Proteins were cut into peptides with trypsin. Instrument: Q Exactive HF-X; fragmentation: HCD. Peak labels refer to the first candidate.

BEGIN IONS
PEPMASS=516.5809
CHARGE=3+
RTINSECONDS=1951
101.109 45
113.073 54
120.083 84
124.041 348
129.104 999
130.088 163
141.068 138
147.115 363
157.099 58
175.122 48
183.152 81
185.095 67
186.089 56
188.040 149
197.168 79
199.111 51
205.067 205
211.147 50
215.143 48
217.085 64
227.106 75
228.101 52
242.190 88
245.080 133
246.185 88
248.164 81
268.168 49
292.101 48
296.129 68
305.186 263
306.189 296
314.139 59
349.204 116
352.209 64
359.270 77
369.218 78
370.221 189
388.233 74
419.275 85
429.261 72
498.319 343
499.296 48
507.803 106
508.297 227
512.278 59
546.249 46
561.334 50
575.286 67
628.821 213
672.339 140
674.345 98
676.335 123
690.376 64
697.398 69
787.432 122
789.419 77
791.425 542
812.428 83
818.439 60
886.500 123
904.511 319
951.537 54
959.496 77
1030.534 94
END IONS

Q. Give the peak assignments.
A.
147.115  y(1)
248.164  y(2)
512.278  y(4)
697.398  y(6)
349.204  y(6)(2+)
812.428  y(7)
959.496  y(8)
1030.534  y(9)
628.821  y(11)(2+)
672.339  y(12)(2+)
205.067  b(2)
292.101  b(3)
129.104  y(1)-H2O
130.088  y(1)-NH3
141.068  b(2)-CH4SO
228.101  b(3)-CH4SO
296.129  internal SPE-H2O
314.139  internal SPE
101.109  imm(K)
120.083  imm(F)

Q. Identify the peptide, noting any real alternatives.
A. GM(ox)SPEAFDGKYTTK
Assignment confidence: high
Looks chimeric with: KLTESDIVK [z=2] - b(2) 242.190, y(2) 246.185, y(3) 359.270, y(5) 561.334, b(6) 674.345, y(6) 690.376, b(7) 787.432, y(7) 791.425, b(8) 886.500, y(8) 904.511